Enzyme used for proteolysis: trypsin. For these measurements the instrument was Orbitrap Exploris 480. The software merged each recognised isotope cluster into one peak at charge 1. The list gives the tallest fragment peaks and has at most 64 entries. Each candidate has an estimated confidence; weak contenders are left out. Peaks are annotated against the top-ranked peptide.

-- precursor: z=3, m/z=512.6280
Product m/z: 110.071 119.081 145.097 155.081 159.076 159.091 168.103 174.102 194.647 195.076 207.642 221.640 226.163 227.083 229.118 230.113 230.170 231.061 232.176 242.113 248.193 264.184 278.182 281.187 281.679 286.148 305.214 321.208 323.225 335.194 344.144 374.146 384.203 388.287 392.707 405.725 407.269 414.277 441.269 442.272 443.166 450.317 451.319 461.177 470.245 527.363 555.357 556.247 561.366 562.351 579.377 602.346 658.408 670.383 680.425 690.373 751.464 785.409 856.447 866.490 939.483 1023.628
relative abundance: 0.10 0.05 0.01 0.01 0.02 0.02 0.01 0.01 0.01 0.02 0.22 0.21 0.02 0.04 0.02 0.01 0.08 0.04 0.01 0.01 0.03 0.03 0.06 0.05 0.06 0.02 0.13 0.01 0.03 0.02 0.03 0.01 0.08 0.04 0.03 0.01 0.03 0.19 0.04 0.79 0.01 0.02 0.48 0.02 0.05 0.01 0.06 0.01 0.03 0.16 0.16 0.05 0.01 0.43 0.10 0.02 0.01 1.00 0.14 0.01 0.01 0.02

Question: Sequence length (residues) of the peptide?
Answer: The peptide has 8 residues.

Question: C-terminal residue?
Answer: Lysine, i.e. K.

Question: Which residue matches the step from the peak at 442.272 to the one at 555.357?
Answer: Observed difference: 113.085. Matching residue: leucine or isoleucine (L/I). Residue mass: 113.084.

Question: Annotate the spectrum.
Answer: 451.319 -> y1, 226.163 -> y1++, 579.377 -> y2, 680.425 -> y3, 751.464 -> y4, 866.490 -> y5, 442.272 -> b1, 221.640 -> b1++, 555.357 -> b2, 278.182 -> b2++, 670.383 -> b3, 785.409 -> b4, 856.447 -> b5, 561.366 -> y2-H2O, 562.351 -> y2-NH3, 281.679 -> y2-NH3++, 384.203 -> b4-H2O++, 939.483 -> b6-H2O, 470.245 -> b6-H2O++, 414.277 -> a1, 527.363 -> a2, 229.118 -> internal ID, 230.113 -> internal TQ, 231.061 -> internal DD, 344.144 -> internal IDD, 110.071 -> imm(H), 305.214 -> intact tag

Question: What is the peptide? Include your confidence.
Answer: {"(tmtpro)-HIDDATQK(tmtpro)": "99%"}

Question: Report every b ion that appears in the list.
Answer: b1, b2, b3, b4 and b5.

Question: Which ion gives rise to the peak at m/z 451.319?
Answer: m/z 451.319 is labelled y1, which refers to the last residue (K), charge 1+.